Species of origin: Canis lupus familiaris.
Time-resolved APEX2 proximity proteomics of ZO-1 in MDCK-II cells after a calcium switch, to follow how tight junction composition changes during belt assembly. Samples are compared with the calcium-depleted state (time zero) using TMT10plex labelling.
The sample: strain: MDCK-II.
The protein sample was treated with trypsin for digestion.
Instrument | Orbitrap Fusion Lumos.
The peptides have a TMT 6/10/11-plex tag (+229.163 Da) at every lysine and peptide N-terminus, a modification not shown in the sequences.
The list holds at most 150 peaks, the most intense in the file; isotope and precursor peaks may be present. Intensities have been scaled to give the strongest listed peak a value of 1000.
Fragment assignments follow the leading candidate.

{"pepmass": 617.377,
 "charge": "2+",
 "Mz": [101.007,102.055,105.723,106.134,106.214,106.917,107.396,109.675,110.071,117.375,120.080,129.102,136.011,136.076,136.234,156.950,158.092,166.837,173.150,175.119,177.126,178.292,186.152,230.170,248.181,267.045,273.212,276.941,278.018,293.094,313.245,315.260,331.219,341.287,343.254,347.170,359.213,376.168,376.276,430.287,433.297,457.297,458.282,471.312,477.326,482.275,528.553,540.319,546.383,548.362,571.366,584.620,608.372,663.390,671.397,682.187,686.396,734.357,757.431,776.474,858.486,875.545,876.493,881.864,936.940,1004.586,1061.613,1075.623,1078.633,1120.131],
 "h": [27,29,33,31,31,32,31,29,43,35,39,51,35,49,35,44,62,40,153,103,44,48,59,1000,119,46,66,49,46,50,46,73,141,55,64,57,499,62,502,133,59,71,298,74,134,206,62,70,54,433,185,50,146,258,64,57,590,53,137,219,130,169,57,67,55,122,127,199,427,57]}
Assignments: 230.170 tag ion, 686.396 b4, 376.276 y1, 359.213 b1, 548.362 y3, 458.282 b2, 663.390 y4, 776.474 y5, 571.366 b3, 875.545 y6, 608.372 precursor-H2O^2+, 331.219 a1, 757.431 b5, 477.326 y2, 430.287 a2, 858.486 b6, 102.055 imm E
Call: EVLDATK
Chance of being right: 0.95
Lower-ranked matches: EVIDATK (confidence 0.05)
Mass alone cannot separate the I and L versions.
Modified residues: only the fixed ones; Theoretical neutral mass: 1232.7382 Da; Cleavages seen: 6 of 6; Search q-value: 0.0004